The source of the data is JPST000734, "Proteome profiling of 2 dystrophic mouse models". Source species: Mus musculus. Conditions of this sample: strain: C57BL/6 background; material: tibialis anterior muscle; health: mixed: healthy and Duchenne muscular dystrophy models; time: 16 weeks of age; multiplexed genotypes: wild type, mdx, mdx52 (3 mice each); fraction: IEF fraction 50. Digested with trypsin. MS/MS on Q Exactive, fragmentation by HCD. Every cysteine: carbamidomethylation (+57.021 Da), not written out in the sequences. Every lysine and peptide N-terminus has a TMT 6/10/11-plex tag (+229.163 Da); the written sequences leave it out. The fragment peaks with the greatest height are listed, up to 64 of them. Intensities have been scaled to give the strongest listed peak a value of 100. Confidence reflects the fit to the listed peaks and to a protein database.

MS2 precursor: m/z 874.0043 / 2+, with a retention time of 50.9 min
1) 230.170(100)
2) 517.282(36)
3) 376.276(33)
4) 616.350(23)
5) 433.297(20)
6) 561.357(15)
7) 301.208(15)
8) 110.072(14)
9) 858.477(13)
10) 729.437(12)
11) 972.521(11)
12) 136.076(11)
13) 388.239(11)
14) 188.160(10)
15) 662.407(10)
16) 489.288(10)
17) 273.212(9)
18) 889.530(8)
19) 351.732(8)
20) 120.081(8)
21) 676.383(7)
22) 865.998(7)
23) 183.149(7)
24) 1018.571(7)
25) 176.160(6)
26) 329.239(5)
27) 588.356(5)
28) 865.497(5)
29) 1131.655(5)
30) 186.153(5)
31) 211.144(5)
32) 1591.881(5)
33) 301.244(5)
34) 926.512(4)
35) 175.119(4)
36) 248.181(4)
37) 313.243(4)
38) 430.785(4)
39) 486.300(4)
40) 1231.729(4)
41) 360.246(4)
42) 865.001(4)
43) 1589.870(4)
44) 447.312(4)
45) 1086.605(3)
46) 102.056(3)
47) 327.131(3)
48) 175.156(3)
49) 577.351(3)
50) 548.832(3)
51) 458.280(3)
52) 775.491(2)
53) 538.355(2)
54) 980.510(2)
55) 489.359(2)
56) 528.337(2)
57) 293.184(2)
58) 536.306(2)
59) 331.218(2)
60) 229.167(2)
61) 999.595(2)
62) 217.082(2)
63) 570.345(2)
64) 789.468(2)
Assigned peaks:
102.056 → imm. E
217.082 → int(SE)
230.170 → whole tag
273.212 → a1
301.208 → b1
360.246 → a2
376.276 → y1
388.239 → b2
433.297 → y2
489.288 → a3
517.282 → b3
561.357 → y3
588.356 → a4
616.350 → b4
662.407 → y4
729.437 → b5
775.491 → y5
858.477 → b6
865.001 → prec-H2O(2+)
865.497 → prec-NH3(2+)
865.998 → prec-NH3(2+) 13C
889.530 → y6
972.521 → b7
1018.571 → y7
1131.655 → y8
Matches:
- ASEVLENLTQGK (99%)
Modifications: only the fixed ones
Calculated mass: 1745.9929 Da
Backbone bonds with an ion: 11 of 11
Protein match: Trafficking protein particle complex subunit 11 (Trappc11, B2RXC1)
Protein positions: 645-656
Species: Mus musculus
Precursor neutral mass: 1745.994 Da